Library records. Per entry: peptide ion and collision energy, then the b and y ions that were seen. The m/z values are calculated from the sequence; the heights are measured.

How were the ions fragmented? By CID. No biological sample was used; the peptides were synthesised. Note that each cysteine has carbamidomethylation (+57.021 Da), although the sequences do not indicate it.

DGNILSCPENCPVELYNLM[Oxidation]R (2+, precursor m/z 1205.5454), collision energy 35
400.183 0.031 b4
435.238 0.030 y3
513.267 0.058 b5
549.281 0.141 y4
600.299 0.043 b6
712.345 0.190 y5
760.329 0.106 b7
777.358 0.004 y12++
825.429 0.366 y6
825.884 0.366 y13++
857.382 0.041 b8
905.900 0.101 y14++
949.416 0.143 y15++
954.471 0.325 y7
986.425 0.015 b9
1005.958 0.258 y16++
1053.540 0.035 y8
1062.500 0.117 y17++
1100.468 0.053 b10
1119.521 0.078 y18++
1148.032 0.088 y19++
1150.593 0.631 y9
1260.498 0.208 b11
1310.623 0.294 y10
1424.666 0.130 y11
1456.620 0.134 b13
1553.709 0.031 y12
1585.662 0.117 b14
1650.761 1.000 y13
1698.746 0.097 b15
1810.792 0.258 y14
1861.810 0.118 b16
1897.824 0.330 y15
1975.852 0.021 b17

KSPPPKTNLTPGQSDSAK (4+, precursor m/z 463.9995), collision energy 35
147.113 0.004 y1
153.095 0.001 y3++
157.097 0.002 b3++
210.608 0.001 y4++
216.134 0.054 b2
218.150 0.005 y2
246.150 0.002 b7+++
254.124 0.019 y5++
254.150 0.019 b5++
284.164 0.010 b8+++
305.182 0.015 y3
313.187 0.014 b3
318.153 0.029 y6++
318.197 0.029 b6++
321.859 0.009 b9+++
346.664 0.162 y7++
355.541 0.742 b10+++
368.721 0.010 b7++
387.892 0.008 b11+++
395.190 1.000 y8++
406.900 0.087 b12+++
410.240 0.017 b4
420.209 0.036 y4
425.743 0.049 b8++
445.714 0.037 y9++
449.569 0.161 y13+++
449.586 0.161 b13+++
478.596 0.039 b14+++
481.919 0.299 y14+++
482.285 0.299 b9++
502.256 0.009 y10++
507.241 0.140 y5
507.293 0.140 b5
514.270 0.011 y15+++
532.809 0.545 b10++
545.949 0.011 b16+++
546.621 0.010 y16+++
559.278 0.006 y11++
569.628 0.026 b17+++
575.632 0.027 y17+++
609.802 0.081 y12++
609.846 0.081 b12++
635.299 0.038 y6
635.388 0.038 b6
673.849 0.035 y13++
673.875 0.035 b13++
692.321 0.028 y7
717.391 0.002 b14++
736.435 0.002 b7
789.374 0.309 y8
819.428 0.001 y16++
850.478 0.035 b8
862.944 0.001 y17++
890.421 0.001 y9

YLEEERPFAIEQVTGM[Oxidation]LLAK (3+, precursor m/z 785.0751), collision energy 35
277.155 0.041 b2
296.180 0.002 y5++
331.234 0.031 y3
375.215 0.014 y7++
406.197 0.023 b3
410.695 0.004 b6++
424.749 0.013 y8++
444.318 0.041 y4
459.222 0.007 b7++
488.778 0.040 y9++
532.756 0.009 b8++
535.240 0.043 b4
553.300 0.038 y10++
568.275 0.095 b9++
591.353 0.039 y5
609.842 0.044 y11++
624.817 0.128 b10++
645.360 0.019 y12++
648.375 0.462 y6
664.282 0.033 b5
689.338 0.169 b11++
718.895 0.010 y13++
749.423 1.000 y7
753.367 0.681 b12++
767.421 0.102 y14++
802.901 0.693 b13++
820.384 0.099 b6
845.471 0.063 y15++
848.491 0.292 y8
853.425 0.465 b14++
881.936 0.026 b15++
909.993 0.079 y16++
917.436 0.008 b7
955.454 0.080 b16++
974.514 0.120 y17++
976.550 0.166 y9
1011.996 0.168 b17++
1039.035 0.391 y18++
1064.505 0.037 b8
1068.538 0.686 b18++
1095.577 0.053 y19++
1104.056 0.327 b19++
1105.592 0.302 y10
1135.542 0.132 b9
1218.676 0.021 y11
1248.626 0.138 b10
1289.713 0.009 y12
1377.668 0.057 b11
1505.727 0.012 b12
1604.796 0.004 b13
1705.843 0.001 b14
1762.865 0.001 b15

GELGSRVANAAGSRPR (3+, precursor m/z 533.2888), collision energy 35
175.119 0.113 y1
187.071 0.212 b2
214.640 0.025 y3++
258.156 0.055 y4++
272.172 0.352 y2
286.667 0.066 y5++
300.155 0.084 b3
322.185 0.199 y6++
350.193 0.024 b7++
357.704 0.177 y7++
385.711 0.093 b8++
414.725 0.205 y8++
428.273 0.096 y3
442.733 0.114 b9++
444.209 0.037 b5
450.244 0.262 y9++
478.251 0.213 b10++
499.778 0.522 y10++
513.770 0.449 b11++
515.305 0.525 y4
542.281 0.032 b12++
572.326 0.823 y5
577.829 0.026 y11++
600.310 0.160 b6
621.345 0.142 y12++
643.363 0.366 y6
649.855 1.000 y13++
663.847 0.575 b14++
699.378 0.383 b7
706.397 0.682 y14++
712.374 0.315 b15++
714.401 0.124 y7
770.416 0.230 b8
828.443 0.056 y8
884.458 0.208 b9
899.481 0.014 y9
955.496 0.169 b10
998.549 0.007 y10
1026.533 0.059 b11
1083.554 0.014 b12
1154.650 0.002 y11
1170.586 0.015 b13

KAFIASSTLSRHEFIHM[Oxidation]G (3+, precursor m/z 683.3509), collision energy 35
200.139 0.015 b2
223.075 0.058 y2
237.112 0.004 y4++
266.168 0.014 b5++
347.208 0.020 b3
353.200 0.026 b7++
360.134 0.143 y3
375.168 0.008 y6++
460.266 0.072 b9++
460.292 0.072 b4
473.218 0.059 y4
531.329 0.057 b5
565.264 0.053 y9++
581.833 0.124 b11++
618.361 0.077 b6
620.286 0.153 y5
621.806 0.127 y10++
650.362 0.109 b12++
672.330 0.130 y11++
705.393 0.034 b7
714.883 0.139 b13++
715.846 0.188 y12++
749.329 0.041 y6
759.362 0.225 y13++
788.418 0.212 b14++
794.880 0.486 y14++
806.441 0.024 b8
844.960 0.485 b15++
851.422 0.343 y15++
886.388 0.077 y7
913.489 0.483 b16++
919.525 0.118 b9
924.957 0.726 y16++
960.475 1.000 y17++
1006.557 0.021 b10
1042.489 0.013 y8
1129.521 0.018 y9
1162.658 0.208 b11
1299.717 0.002 b12
1343.652 0.004 y11
1428.759 0.001 b13

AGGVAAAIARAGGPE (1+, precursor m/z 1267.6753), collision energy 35
356.193 0.019 b5
427.230 0.132 b6
430.193 0.040 y5
498.267 0.302 b7
586.294 0.146 y6
611.351 0.226 b8
657.331 0.138 y7
682.388 0.131 b9
770.416 0.103 y8
838.489 1.000 b10
841.453 0.219 y9
909.526 0.220 b11
912.490 0.240 y10
966.548 0.363 b12
983.527 0.355 y11
1023.569 0.558 b13
1082.595 0.151 y12
1120.622 0.477 b14
1139.617 0.887 y13
1196.638 0.105 y14

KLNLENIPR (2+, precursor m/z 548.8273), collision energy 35
175.119 0.040 y1
242.186 0.072 b2
250.153 0.001 y4++
272.172 0.272 y2
356.229 0.038 b3
371.216 0.009 y6++
385.256 0.068 y3
413.245 0.001 b7++
461.771 0.006 b8++
469.313 0.051 b4
484.780 0.033 y8++
499.299 0.316 y4
598.356 0.091 b5
628.341 0.382 y5
712.399 0.027 b6
741.425 0.285 y6
825.483 0.197 b7
855.468 1.000 y7
922.536 0.022 b8
968.552 0.706 y8

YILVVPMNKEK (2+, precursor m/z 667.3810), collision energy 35
276.155 0.012 y2
277.155 0.195 b2
325.171 0.001 y5++
373.697 0.025 y6++
390.239 0.253 b3
404.250 0.007 y3
423.231 0.038 y7++
472.765 0.023 y8++
489.307 0.258 b4
518.293 0.012 y4
529.307 0.456 y9++
529.807 0.456 b9++
585.849 0.052 y10++
588.376 0.138 b5
594.328 0.004 b10++
649.334 0.065 y5
685.428 0.002 b6
746.387 1.000 y6
816.469 0.003 b7
845.455 0.632 y7
930.512 0.004 b8
944.523 0.298 y8
1057.607 0.276 y9
1058.607 0.141 b9
1170.692 0.005 y10
1187.649 0.039 b10

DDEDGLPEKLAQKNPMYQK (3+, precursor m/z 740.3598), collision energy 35
231.061 0.017 b2
275.171 0.007 y2
285.141 0.002 y4++
333.668 0.003 y5++
360.104 0.025 b3
390.689 0.008 y6++
438.235 0.020 y3
454.737 0.017 y7++
475.131 0.029 b4
500.217 0.002 b9++
518.766 0.002 y8++
532.152 0.025 b5
554.284 0.019 y9++
556.759 0.003 b10++
569.275 0.015 y4
592.278 0.008 b11++
610.826 0.017 y10++
645.236 0.071 b6
656.307 0.007 b12++
666.328 0.133 y5
674.874 0.041 y11++
720.354 0.007 b13++
777.376 0.062 b14++
780.371 0.172 y6
787.922 1.000 y13++
844.464 0.074 y14++
871.332 0.006 b8
872.974 0.390 y15++
891.422 0.027 b16++
908.466 0.043 y7
930.488 0.312 y16++
972.954 0.016 b17++
995.009 0.109 y17++
999.427 0.005 b9
1036.524 0.042 y8
1052.523 0.003 y18++
1107.562 0.018 y9
1112.511 0.011 b10
1183.548 0.013 b11
1220.646 0.012 y10
1311.606 0.018 b12
1348.741 0.001 y11
1439.701 0.004 b13
1553.744 0.001 b14
1574.836 0.001 y13